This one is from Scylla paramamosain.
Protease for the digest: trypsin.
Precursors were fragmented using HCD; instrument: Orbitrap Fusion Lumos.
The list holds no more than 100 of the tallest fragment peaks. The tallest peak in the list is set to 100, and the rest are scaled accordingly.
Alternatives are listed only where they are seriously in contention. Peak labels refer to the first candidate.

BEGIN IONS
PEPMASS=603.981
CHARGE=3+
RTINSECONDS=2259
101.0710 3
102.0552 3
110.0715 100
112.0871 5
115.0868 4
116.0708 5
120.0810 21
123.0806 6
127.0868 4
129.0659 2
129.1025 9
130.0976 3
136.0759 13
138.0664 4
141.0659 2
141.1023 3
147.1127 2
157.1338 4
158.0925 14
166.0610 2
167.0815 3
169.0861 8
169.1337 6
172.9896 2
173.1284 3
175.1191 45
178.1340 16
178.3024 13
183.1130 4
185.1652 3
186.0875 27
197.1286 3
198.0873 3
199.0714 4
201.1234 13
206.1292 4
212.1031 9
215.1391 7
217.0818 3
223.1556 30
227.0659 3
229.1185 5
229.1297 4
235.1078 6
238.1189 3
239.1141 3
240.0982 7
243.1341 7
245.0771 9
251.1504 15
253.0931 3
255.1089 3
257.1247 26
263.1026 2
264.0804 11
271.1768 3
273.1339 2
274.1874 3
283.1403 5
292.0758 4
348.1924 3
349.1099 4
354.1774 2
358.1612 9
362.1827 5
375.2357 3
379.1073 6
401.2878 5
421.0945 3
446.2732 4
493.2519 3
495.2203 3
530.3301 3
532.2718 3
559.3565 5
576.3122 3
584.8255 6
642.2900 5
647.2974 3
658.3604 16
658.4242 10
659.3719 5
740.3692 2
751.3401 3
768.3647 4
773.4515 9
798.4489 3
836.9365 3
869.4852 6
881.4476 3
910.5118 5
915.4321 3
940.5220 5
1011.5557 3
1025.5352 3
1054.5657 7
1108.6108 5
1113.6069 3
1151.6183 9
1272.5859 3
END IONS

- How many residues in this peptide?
  Length: 15 residues.

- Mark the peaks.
  y1 +R at 175.1191 | y3 +LI at 401.2878 | y4 +E at 530.3301 | y5 +E at 659.3719 | y10++ at 584.8255 | y11++ +F at 658.3604 | y14++ +LED at 836.9365 | b2 +HL at 251.1504 | b4 +ED at 495.2203 | b5 +F at 642.2900 | y1-NH3 at 158.0925 | y2-NH3 at 271.1768 | y6-NH3 at 798.4489 | y7-NH3 at 869.4852 | y8-NH3 at 940.5220 | y9-NH3 at 1054.5657 | y10-NH3 at 1151.6183 | y10-NH3++ at 576.3122 | b3-H2O at 362.1827 | a2 at 223.1556 | NA internal at 186.0875 | PN internal at 212.1031 | LE-CO internal at 215.1391 | ED-CO internal at 217.0818 | ED-H2O internal at 227.0659 | DF-CO internal at 235.1078 | LE internal at 243.1341 | ED internal at 245.0771 | NAA internal at 257.1247 | DF internal at 263.1026 | PNA internal at 283.1403 | PNAA internal at 354.1774 | LED internal at 358.1612 | imm(E) at 102.0552 | imm(H) at 110.0715 | imm(R-NH3) at 112.0871 | imm(F) at 120.0810

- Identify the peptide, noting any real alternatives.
  HLEDFPNAAREELIR
Confidence: 0.99